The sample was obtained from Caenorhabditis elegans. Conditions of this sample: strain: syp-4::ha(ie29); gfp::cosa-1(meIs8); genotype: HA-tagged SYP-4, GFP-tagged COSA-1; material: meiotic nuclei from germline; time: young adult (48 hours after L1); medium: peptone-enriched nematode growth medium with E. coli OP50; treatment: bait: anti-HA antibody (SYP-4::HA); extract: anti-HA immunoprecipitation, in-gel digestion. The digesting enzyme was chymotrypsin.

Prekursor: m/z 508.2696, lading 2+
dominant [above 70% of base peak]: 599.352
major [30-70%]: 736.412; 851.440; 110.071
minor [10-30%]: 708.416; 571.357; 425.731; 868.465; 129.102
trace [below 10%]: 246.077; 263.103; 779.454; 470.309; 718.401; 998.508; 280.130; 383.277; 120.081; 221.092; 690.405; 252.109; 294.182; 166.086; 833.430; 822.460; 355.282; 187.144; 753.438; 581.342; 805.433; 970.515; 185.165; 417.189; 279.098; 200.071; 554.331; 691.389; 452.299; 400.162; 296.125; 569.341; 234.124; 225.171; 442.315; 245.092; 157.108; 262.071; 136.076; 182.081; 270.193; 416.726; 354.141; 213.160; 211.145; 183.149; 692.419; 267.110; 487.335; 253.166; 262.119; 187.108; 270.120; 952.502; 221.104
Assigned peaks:
Imm-H	110.071
Imm-F	120.081
y1	166.086
HN internal	252.109
b2-NH3	253.166
y2-H2O	262.119
y2-NH3	263.103
EH internal	267.110
b2	270.193
y2	280.130
SEH internal	354.141
a3	355.282
b3	383.277
y3-NH3	400.162
b7-H2O++	416.726
y3	417.189
b7++	425.731
a4	442.315
b4-H2O	452.299
b4	470.309
a5	571.357
b5-H2O	581.342
b5	599.352
a6	708.416
b6-H2O	718.401
b6	736.412
b7-NH3	833.430
Peptide: RLISEHNF [99%]
Modified residues: none
Molecular formula: C45H70N14O13
Share of listed intensity explained: 67%
From protein: Uncharacterized protein T20B12.3 (T20B12.3, P41843)
Protein positions: 256-263